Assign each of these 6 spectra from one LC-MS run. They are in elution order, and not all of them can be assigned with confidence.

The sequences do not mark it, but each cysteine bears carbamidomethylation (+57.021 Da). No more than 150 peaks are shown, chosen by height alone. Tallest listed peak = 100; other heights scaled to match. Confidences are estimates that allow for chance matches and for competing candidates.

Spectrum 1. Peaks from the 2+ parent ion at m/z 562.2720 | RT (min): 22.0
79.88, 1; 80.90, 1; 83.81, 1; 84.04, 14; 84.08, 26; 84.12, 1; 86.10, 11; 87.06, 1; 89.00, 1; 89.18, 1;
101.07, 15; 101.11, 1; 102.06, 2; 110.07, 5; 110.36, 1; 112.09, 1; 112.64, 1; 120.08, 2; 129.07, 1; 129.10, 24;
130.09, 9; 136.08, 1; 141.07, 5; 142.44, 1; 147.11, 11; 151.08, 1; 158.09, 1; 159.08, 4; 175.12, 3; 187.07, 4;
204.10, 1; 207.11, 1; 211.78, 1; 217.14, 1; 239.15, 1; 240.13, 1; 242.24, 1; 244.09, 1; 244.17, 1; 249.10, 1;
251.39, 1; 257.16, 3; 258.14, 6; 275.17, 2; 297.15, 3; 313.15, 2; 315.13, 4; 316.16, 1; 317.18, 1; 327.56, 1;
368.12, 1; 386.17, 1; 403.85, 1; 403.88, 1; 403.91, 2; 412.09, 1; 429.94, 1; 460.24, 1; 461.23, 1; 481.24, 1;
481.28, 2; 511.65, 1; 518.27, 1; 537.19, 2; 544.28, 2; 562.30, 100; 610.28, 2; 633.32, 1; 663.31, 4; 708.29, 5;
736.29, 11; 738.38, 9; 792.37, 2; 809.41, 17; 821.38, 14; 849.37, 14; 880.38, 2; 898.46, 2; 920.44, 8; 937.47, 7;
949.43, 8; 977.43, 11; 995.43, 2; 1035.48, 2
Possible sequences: {"ADQAEQALQK, carrying a sodium ion in place of a proton (+21.982 Da) at an undetermined site": "very likely"}
Annotation: y1 = 147.11; y2 = 275.17; y6 = 738.38; y7 = 809.41; y8 = 937.47; b2 = 187.07; b3 = 315.13; b4 = 386.17; b5 = 537.19; b7 = 736.29; b8 = 849.37; b9 = 977.43; y1-H2O = 129.10; y1-NH3 = 130.09; y2-H2O = 257.16; y2-NH3 = 258.14; y8-NH3 = 920.44; y8-H2O++ = 460.24; a2 = 159.08; a7 = 708.29; a8 = 821.38; a9 = 949.43; DQ internal = 244.09; immonium Q-NH3 = 84.04; immonium K-NH3 = 84.08; immonium L/I = 86.10; immonium Q = 101.07; immonium K = 101.11

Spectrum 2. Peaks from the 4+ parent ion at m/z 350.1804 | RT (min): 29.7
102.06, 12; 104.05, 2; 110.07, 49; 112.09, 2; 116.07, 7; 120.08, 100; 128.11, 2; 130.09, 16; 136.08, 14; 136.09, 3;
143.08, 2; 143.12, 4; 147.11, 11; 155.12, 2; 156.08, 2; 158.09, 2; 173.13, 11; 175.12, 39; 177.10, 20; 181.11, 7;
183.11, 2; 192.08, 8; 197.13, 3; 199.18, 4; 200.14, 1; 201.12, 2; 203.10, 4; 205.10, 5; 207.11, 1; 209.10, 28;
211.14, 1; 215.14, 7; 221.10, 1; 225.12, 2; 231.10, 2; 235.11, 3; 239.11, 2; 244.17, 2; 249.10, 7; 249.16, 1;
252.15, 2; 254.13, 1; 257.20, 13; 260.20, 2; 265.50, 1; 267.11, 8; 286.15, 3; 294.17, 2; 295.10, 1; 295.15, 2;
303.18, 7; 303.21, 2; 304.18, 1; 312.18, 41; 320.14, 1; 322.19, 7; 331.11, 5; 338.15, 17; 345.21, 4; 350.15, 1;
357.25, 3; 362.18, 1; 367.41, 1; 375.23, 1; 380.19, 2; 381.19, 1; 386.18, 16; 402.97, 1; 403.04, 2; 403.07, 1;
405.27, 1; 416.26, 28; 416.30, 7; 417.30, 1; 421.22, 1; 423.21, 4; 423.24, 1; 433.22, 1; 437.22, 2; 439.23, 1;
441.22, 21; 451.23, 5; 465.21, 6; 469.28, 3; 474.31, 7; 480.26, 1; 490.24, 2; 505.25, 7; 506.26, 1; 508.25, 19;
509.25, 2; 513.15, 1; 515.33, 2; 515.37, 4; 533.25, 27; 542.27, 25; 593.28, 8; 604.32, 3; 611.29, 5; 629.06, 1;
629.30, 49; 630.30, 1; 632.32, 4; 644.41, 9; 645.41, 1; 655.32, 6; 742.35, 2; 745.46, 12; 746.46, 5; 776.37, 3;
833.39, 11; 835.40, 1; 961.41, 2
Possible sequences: {"LAHELGFSTEHR as its M+1 isotope": "near certain"}
Explained intensity: 58%; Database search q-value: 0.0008
Annotation: y1 = 175.12; y2 = 312.18; y3 = 441.22; y4 = 542.27; y5 = 629.30; y6 = 776.37; y7 = 833.39; b3 = 322.19; b4 = 451.23; y1-NH3 = 158.09; y2-H2O = 294.17; y2-NH3 = 295.15; y3-H2O = 423.21; y5-H2O = 611.29; b4-H2O = 433.22; a4 = 423.24; GF-CO internal = 177.10; AH-CO internal = 181.11; TE-CO internal = 203.10; GF internal = 205.10; FS-CO internal = 207.11; AH internal = 209.10; TE internal = 231.10; FS internal = 235.11; HE-CO internal = 239.11; HE-H2O internal = 249.10; HE internal = 267.11; AHE-H2O internal = 320.14; AHE internal = 338.15; HEL-H2O internal = 362.18; HEL internal = 380.19; HELG internal = 437.22; immonium E = 102.06; immonium H = 110.07; immonium R-NH3 = 112.09; immonium F = 120.08; HEL internal M+1 = 381.19; y5 M+1 = 630.30

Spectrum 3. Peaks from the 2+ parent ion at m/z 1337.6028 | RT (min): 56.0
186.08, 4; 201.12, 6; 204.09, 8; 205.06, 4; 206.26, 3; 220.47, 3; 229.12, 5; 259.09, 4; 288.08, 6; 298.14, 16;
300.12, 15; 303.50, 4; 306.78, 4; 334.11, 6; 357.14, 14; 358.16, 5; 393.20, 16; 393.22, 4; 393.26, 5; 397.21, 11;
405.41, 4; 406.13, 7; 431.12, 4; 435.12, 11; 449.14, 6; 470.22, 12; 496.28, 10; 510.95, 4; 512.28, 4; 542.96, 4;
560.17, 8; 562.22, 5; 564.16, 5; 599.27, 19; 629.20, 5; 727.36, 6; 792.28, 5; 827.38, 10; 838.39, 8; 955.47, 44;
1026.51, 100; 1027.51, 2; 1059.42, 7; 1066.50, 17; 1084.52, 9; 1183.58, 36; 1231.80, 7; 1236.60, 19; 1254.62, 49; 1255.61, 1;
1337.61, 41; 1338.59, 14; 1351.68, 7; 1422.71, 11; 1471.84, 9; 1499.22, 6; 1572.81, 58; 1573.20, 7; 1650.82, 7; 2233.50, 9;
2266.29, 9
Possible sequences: {"EVPSN[Deamidated]GLEKEVAPAEVVDDGM[Oxidation]EEVD": "very likely"}
Precursor error: +2.2 ppm; Explained intensity: 49%; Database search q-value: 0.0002
Annotation: b2 = 229.12; b8 = 827.38; b9 = 955.47; b10 = 1084.52; b11 = 1183.58; b12 = 1254.62; b13 = 1351.68; b14 = 1422.71; b16 = 1650.82; y7-H2O = 792.28; b10-H2O = 1066.50; b12-H2O = 1236.60; a2 = 201.12; DDG internal = 288.08; PAE internal = 298.14; PSN[Deamidated] internal = 300.12; GM[Oxidation]E internal = 334.11; PSN[Deamidated]G internal = 357.14; EEV internal = 358.16; EVAP internal = 397.21; M[Oxidation]EE internal = 406.13; DDGM[Oxidation] internal = 435.12; DGM[Oxidation]E internal = 449.14; PSN[Deamidated]GL internal = 470.22; PAEVV internal = 496.28; PSN[Deamidated]GLE internal = 599.27; b12 M+1 = 1255.61

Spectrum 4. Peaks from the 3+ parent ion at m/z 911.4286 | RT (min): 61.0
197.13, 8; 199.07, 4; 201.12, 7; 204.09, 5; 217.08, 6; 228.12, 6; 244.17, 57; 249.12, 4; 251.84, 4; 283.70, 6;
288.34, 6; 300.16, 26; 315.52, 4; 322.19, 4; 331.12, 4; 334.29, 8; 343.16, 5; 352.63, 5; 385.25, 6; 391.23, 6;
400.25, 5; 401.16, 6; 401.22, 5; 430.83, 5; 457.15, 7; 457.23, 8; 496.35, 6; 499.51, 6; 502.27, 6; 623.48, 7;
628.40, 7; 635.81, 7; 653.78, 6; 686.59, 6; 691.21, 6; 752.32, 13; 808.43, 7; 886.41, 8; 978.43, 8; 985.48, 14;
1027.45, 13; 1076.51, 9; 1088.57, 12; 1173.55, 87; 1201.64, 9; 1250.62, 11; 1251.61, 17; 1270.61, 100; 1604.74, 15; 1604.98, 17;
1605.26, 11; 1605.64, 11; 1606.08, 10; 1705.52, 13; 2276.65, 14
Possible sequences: {"ALDLNCQAVFTDNPPVNN[Deamidated]NDQFPK": "long shot", "ALDLNCQAVFTDNPPVN[Deamidated]NNDQFPK": "long shot", "ALDLNCQAVFTDNPPVNNN[Deamidated]DQFPK": "long shot", "ALDLNCQAVFTDNPPVNNNDQ[Deamidated]FPK": "long shot"}
These differ only in where the modification sits.
Annotation under the best match: y2 = 244.17; y3 = 391.23; y9 = 1076.51; y10 = 1173.55; y11 = 1270.61; y11++ = 635.81; b3 = 300.16; b8 = 886.41; b9 = 985.48; y4-NH3 = 502.27; PV internal = 197.13; TD-H2O internal = 199.07; TD internal = 217.08; FT internal = 249.12; DLN internal = 343.16

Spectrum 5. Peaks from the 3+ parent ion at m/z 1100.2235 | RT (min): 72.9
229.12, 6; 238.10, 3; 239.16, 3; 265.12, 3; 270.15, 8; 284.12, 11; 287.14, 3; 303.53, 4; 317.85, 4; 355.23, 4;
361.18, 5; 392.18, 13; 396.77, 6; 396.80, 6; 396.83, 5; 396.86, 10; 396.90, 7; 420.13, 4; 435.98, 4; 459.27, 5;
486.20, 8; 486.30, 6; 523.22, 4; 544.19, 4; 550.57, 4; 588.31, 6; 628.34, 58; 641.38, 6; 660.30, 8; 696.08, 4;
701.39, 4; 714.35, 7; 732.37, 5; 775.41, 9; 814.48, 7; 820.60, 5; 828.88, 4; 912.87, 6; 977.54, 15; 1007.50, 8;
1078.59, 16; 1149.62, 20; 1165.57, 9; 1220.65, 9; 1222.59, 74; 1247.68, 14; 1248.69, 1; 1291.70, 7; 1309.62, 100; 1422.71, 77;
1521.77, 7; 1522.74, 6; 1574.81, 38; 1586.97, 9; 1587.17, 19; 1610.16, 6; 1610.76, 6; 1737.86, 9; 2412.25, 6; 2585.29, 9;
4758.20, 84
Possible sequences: {"LSSIIDDQTVHSAENLPADAAATYIIENGIR as its M+1 isotope": "very likely"}
Explained intensity: 17%; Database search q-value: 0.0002; From protein: Putative junctophilin (G4VRF7); Species: Schistosoma mansoni
Annotation: y4 = 459.27; y5 = 588.31; y6 = 701.39; y7 = 814.48; y8 = 977.54; y9 = 1078.59; y10 = 1149.62; y11 = 1220.65; y12 = 1291.70; y15 = 1574.81; b15 = 1610.76; b3-H2O = 270.15

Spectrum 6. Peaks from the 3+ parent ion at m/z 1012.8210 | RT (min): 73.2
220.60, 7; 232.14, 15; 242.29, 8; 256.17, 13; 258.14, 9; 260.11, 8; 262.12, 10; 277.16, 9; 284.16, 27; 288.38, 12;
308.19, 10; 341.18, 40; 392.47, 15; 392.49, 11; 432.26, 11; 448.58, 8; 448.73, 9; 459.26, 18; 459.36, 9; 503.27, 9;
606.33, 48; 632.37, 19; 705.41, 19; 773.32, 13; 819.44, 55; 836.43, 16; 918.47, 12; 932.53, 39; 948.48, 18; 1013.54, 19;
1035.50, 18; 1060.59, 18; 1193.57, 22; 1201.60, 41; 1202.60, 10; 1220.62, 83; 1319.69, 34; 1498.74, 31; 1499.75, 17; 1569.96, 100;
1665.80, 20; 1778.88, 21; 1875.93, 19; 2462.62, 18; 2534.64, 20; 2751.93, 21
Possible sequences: {"LYMVHLLSEDISAAANN[Deamidated]GTSNSDSLSAVR": "likely", "LYMVHLLSEDISAAAN[Deamidated]NGTSNSDSLSAVR": "long shot"}
From protein: DNA damage-binding protein 1 (A0A3Q0KTB3); Species: Schistosoma mansoni
Annotation under the best match: y4 = 432.26; y6 = 632.37; y9 = 948.48; y10 = 1035.50; y12 = 1193.57; b2 = 277.16; b10 = 1201.60; b10 M+1 = 1202.60

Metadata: The sample is from Schistosoma mansoni. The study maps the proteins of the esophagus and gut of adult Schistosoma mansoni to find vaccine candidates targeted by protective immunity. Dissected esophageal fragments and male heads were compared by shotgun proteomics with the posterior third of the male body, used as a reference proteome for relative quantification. Sample details: material: esophageal fragment; time: adult, 45 days after mouse infection. The enzyme used for digestion was trypsin.